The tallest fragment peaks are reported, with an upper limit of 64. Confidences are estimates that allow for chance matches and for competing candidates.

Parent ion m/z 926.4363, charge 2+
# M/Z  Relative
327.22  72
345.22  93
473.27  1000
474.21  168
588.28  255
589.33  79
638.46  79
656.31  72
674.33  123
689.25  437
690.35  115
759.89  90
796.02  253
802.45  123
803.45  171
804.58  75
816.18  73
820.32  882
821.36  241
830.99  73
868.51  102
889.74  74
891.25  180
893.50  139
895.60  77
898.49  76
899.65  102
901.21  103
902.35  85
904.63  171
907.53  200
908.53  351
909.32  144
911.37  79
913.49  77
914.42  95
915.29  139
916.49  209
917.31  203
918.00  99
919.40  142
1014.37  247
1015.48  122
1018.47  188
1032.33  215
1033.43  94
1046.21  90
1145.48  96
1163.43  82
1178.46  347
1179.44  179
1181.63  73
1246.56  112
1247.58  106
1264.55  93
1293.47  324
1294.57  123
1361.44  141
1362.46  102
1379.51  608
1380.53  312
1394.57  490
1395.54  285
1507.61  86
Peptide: WGTITDC[+57.0215]VVMTDPQTK
Certainty: 99%
Lower-ranked matches: none close
Modified residues: carbamidomethylation on C7
Backbone bonds with an ion: 10 of 15
Stretches of unproven order: W1-T3, P13-K16
Peak identities: 473.27 [y4], 820.32 [y7], 1379.51 [b12], 1394.57 [y12], 689.25 [y6], 1178.46 [y10], 1293.47 [y11], 1380.53 [b12 13C], 1395.54 [y12 13C], 588.28 [y5], 1014.37 [b9-H2O], 821.36 [y7 13C], 1032.33 [b9], 1018.47 [y9], 1179.44 [y10 13C], 474.21 [y4 13C], 919.40 [y8], 1361.44 [b12-H2O], 915.29 [b8-H2O], 1294.57 [y11 13C], 674.33 [b6], 1015.48 [b9-H2O 13C], 690.35 [y6 13C], 1246.56 [b11-H2O], 1247.58 [b11-H2O 13C], 1362.46 [b12-H2O 13C], 1145.48 [b10-H2O], 1033.43 [b9 13C], 345.22 [b3], 1264.55 [b11], 1507.61 [y13], 1163.43 [b10], 589.33 [y5 13C], 638.46 [y11-H2O^2], 816.18 [b7-H2O], 327.22 [b3-H2O], 656.31 [b6-H2O]

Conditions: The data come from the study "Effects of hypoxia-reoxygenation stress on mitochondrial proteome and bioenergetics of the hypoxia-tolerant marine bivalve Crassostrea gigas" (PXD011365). Sample organism: Magallana gigas. Sample conditions: material: gill mitochondria; extract: phosphoprotein-enriched mitochondrial proteins. Proteolysis was carried out with trypsin. Low-resolution MS/MS; allow 0.5 m/z on fragment masses.